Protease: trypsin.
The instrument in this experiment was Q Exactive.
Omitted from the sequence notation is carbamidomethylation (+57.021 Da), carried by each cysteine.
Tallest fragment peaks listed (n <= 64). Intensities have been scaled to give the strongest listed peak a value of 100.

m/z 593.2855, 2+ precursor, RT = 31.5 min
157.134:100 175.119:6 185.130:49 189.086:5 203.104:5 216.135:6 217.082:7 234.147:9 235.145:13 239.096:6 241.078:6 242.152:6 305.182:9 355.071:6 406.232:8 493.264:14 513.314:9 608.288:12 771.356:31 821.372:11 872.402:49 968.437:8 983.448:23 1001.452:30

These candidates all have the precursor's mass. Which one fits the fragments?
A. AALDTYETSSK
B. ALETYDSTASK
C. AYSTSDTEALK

B; ALETYDSTASK. Compare the matched b and y ions: 1 for A, 9 for B and 0 for C.

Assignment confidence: 99%
Interpreted peaks:
a2 157.134
y8 872.402
b2 185.130
y7 771.356
y9 1001.452
y9-H2O 983.448
y5 493.264
y6 608.288
y2 234.147
y3 305.182
y4 406.232
y2-H2O 216.135
int(ST) 189.086